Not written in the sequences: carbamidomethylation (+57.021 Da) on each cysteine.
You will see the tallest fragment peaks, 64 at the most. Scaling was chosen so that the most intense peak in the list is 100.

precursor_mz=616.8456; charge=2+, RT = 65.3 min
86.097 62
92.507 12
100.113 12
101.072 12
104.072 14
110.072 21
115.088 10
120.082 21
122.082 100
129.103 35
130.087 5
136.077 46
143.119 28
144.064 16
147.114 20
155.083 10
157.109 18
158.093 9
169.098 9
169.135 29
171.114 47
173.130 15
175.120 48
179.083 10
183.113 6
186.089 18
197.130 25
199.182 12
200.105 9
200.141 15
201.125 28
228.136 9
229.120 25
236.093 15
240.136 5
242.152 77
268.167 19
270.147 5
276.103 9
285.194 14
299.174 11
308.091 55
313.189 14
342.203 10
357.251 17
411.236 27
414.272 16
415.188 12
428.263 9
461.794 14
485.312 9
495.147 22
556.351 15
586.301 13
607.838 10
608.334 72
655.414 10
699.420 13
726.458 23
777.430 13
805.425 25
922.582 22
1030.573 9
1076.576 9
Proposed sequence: RFTESAIPGVR
Conf.: fairly high
Modified residues: none | Share of listed intensity explained: 26% | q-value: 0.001 | Protein: Phospholipase A2 (A0A4D5RLQ1) | Position in protein: 73-83 | Taxon: Ixodes scapularis | Precursor neutral mass: 1231.677 Da | Residues the ladder does not order: F2-E4, S5-I7, P8-V10
Assignments:
precursor-NH3^2: 608.33
immonium L/I: 86.10
y1: 175.12
y4-NH3: 411.24
b7: 805.43
immonium F: 120.08
int(IPG): 268.17
y1-H2O: 157.11
y7: 699.42
a7: 777.43
precursor-H2O^2: 607.84
y1-NH3: 158.09
y10: 1076.58
y4: 428.26

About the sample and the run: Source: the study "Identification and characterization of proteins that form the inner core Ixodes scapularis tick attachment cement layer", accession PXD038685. The study covers Ixodes scapularis and Oryctolagus cuniculus. Recorded for this sample: extract: urea protein extract, trypsin digest. Proteins were cut into peptides with trypsin. The peptides were measured on Q Exactive HF.